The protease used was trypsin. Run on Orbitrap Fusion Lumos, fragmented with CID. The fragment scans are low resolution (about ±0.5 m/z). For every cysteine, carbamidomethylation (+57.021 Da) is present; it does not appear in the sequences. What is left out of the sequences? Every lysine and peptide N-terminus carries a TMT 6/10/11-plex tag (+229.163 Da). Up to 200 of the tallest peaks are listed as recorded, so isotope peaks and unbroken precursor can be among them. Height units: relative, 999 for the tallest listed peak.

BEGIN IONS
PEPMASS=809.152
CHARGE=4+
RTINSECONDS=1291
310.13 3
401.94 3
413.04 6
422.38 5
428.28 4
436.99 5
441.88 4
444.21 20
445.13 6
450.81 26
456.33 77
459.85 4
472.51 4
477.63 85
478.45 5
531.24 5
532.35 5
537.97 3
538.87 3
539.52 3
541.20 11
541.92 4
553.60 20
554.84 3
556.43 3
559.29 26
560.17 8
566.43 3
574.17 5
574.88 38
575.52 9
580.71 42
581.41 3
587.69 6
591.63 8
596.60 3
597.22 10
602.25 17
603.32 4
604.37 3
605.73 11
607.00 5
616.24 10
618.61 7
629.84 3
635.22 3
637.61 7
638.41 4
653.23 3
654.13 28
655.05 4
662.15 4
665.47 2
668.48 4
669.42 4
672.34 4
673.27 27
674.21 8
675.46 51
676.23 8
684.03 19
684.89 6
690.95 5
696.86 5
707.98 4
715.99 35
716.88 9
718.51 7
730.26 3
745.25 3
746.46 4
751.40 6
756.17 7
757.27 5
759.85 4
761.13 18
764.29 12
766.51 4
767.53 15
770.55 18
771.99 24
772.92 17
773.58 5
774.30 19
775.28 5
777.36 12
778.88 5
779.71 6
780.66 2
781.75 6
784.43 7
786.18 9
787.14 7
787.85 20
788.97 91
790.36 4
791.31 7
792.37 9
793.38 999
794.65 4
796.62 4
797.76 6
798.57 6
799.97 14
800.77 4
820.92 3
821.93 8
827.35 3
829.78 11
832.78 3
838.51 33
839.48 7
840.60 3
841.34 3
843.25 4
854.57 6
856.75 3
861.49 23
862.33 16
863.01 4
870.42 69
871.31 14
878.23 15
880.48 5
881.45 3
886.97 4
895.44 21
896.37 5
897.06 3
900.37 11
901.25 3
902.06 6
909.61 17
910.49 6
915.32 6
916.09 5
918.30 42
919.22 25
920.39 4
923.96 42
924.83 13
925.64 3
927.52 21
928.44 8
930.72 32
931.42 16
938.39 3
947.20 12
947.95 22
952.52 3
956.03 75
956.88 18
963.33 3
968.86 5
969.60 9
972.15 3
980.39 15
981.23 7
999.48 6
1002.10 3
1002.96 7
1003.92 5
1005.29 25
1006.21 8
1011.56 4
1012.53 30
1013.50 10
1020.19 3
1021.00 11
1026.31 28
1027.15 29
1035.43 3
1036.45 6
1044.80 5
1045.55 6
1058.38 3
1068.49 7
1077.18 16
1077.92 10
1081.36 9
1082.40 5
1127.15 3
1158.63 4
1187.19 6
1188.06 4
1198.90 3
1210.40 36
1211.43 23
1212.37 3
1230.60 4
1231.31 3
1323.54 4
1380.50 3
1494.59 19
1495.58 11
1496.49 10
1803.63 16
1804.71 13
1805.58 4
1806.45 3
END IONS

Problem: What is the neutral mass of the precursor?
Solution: Mass (neutral) 3232.579 Da, computed as (m/z − 1.00728) × 4.

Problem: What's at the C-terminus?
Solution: R, that is, arginine.

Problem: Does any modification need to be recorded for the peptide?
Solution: Yes; oxidation on M23.

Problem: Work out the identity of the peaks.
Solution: 715.99: y9 2+ | 477.63: y9 3+ | 870.42: y12 2+ | 580.71: y12 3+ | 927.52: y13 2+ | 956.03: y14 2+ | 1012.53: y15 2+ | 675.46: y15 3+ | 930.72: y23 3+ | 444.21: b2 | 673.27: b5 | 918.30: b8 | 1210.40: b10 | 445.13: b2 M+1 | 674.21: b5 M+1 | 919.22: b8 M+1 | 1211.43: b10 M+1

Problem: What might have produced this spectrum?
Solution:
- VDSAATSGYEIGNPPDYRGQSCM[Oxidation]KR (confidence 99%)

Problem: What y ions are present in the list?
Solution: y9, y12, y13, y14, y15 and y23.

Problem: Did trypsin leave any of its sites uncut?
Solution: Yes; the enzyme missed 2, after R18 and K24.